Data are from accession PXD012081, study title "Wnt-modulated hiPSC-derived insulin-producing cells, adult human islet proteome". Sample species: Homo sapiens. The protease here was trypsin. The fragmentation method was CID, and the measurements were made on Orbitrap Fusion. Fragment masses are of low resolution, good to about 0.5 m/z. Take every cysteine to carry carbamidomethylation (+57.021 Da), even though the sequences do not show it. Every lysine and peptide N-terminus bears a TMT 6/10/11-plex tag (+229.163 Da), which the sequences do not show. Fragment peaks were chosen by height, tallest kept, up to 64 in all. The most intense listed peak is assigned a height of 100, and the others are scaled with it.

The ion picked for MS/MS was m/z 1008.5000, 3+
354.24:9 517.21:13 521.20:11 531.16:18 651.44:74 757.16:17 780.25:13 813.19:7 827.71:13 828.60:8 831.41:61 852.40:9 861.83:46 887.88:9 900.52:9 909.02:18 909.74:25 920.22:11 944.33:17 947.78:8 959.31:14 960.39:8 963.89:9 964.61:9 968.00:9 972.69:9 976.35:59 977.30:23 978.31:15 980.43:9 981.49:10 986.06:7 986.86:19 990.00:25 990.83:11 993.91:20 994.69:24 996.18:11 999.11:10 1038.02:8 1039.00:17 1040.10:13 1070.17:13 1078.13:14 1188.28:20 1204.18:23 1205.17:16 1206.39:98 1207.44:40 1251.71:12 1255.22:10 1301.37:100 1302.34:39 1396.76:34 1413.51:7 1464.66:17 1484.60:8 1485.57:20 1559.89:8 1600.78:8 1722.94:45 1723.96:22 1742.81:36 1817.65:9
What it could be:
1. VVNSQYGTQPQQYPPIYPSHYDGR - 90%
Molecular formula: C134[13C]4H200N35[15N]O41 | Monoisotopic mass: 3022.4776 Da | Error: +0.2 ppm | Bond coverage: 7 of 23 | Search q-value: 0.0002 | Organism: Homo sapiens
Peak identities: 651.44 is y11++, 757.16 is b5, 780.25 is b12++, 813.19 is y7-H2O, 831.41 is y7, 861.83 is b13++, 900.52 is y15-H2O++, 909.74 is y15++, 920.22 is b6, 959.31 is b7-H2O or b15++, 976.35 is y8-H2O, 1206.39 is b9, 1207.44 is b9 isotope, 1301.37 is y11, 1302.34 is y11 isotope, 1396.76 is b22++, 1413.51 is b11-H2O, 1464.66 is y12, 1559.89 is b12, 1722.94 is b13, 1723.96 is b13 isotope, 1817.65 is y15